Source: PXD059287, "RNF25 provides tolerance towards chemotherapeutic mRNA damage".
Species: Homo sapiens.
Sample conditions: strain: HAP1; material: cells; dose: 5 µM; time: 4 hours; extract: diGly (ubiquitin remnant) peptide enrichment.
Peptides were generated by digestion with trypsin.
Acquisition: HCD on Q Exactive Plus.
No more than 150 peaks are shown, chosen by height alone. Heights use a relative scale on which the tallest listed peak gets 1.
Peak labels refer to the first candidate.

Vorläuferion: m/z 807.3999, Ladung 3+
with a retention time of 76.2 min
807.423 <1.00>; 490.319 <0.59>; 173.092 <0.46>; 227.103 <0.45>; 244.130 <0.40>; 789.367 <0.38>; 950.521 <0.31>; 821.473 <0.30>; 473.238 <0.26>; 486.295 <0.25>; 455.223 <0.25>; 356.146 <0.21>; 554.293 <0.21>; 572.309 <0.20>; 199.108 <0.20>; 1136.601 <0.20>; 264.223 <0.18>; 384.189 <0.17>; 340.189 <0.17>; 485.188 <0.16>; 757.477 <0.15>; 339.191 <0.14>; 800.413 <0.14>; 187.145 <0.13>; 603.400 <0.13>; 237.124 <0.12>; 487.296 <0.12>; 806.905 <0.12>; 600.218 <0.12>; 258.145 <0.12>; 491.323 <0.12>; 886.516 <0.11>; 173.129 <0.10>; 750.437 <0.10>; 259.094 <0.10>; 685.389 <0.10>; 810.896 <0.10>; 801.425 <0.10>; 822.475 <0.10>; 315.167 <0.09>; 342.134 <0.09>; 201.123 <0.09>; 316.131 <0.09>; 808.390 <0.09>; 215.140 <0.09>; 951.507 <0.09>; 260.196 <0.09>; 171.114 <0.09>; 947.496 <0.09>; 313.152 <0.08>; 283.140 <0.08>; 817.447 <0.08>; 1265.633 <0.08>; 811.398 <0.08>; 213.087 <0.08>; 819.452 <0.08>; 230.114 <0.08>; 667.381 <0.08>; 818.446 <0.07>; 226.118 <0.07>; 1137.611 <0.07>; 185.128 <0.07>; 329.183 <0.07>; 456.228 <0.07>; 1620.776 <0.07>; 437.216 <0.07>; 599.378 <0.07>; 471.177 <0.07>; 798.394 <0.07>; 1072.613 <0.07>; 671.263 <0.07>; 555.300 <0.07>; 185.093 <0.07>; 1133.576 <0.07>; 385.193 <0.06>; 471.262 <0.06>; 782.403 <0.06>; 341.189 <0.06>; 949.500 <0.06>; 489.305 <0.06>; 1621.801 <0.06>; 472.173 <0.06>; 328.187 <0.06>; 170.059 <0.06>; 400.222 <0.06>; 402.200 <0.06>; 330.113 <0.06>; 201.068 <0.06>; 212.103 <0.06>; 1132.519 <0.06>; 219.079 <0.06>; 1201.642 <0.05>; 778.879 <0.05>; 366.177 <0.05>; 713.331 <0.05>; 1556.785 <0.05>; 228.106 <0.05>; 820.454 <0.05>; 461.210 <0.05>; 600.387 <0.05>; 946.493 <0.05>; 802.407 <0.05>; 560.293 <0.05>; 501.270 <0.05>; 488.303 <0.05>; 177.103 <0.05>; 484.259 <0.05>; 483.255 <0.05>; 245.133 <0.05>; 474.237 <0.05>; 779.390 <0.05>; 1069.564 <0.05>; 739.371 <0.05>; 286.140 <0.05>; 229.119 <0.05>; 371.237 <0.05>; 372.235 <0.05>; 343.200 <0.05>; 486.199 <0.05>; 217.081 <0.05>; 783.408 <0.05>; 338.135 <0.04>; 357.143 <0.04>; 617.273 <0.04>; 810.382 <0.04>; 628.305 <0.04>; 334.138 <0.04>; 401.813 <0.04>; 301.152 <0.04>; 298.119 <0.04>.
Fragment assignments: {"264.22": "y2", "490.32": "y4", "603.40": "y5", "750.44": "y6", "821.47": "y7", "950.52": "y8", "1136.60": "y9", "1265.63": "y10", "1620.78": "y13", "810.90": "y13++", "173.09": "b2", "244.13": "b3", "315.17": "b4", "402.20": "b5", "473.24": "b6", "572.31": "b7", "685.39": "b8", "800.41": "b9", "757.48": "y7-CH4SO", "886.52": "y8-CH4SO", "560.29": "y9-NH3++", "1201.64": "y10-CH4SO", "1556.79": "y13-CH4SO", "226.12": "b3-H2O", "384.19": "b5-H2O", "455.22": "b6-H2O", "554.29": "b7-H2O", "667.38": "b8-H2O", "782.40": "b9-H2O", "171.11": "int(AV)", "185.09": "int(DP-CO)", "199.11": "int(PE-CO)", "201.12": "int(LD-CO)", "212.10": "int(AAS-H2O)", "213.09": "int(DP)", "219.08": "int(AM(ox))", "227.10": "int(PE)", "229.12": "int(LD)", "230.11": "int(AAS)", "258.15": "int(SAV)", "259.09": "int(EE)", "298.12": "int(EW-H2O)", "301.15": "int(AAAS)", "316.13": "int(EW)", "328.19": "int(VLD)", "329.18": "int(ASAV)", "338.14": "int(PEE-H2O)", "340.19": "int(LPE)", "342.13": "int(DPE)", "356.15": "int(PEE)", "461.21": "int(EAM(ox)L)", "471.18": "int(DPEE)", "485.19": "int(PEEE)", "228.11": "int(PE) isotope", "245.13": "b3 isotope", "341.19": "int(LPE) isotope", "385.19": "b5-H2O isotope", "456.23": "b6-H2O isotope", "474.24": "b6 isotope", "491.32": "y4 isotope", "555.30": "b7-H2O isotope", "783.41": "b9-H2O isotope", "811.40": "y13++ isotope", "822.48": "y7 isotope", "1137.61": "y9 isotope"}
Hits:
1. TAAASAVLDPEEEWEAM(ox)LPELK(+4) [high, 99%]
Modified residues: oxidation on M17 and a SILAC label on K22; Chemical formula: C106H162[2H]4N24O38S; Precursor error: +0.5 ppm; Share of listed intensity explained: 59%; Backbone bonds with an ion: 16 of 21; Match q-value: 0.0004; Protein: Condensin complex subunit 1 (NCAPD2, Q15021); Measured neutral mass: 2419.178 Da; Stretches of unproven order: T1-A2, P10-E12, P19-E20, L21-K22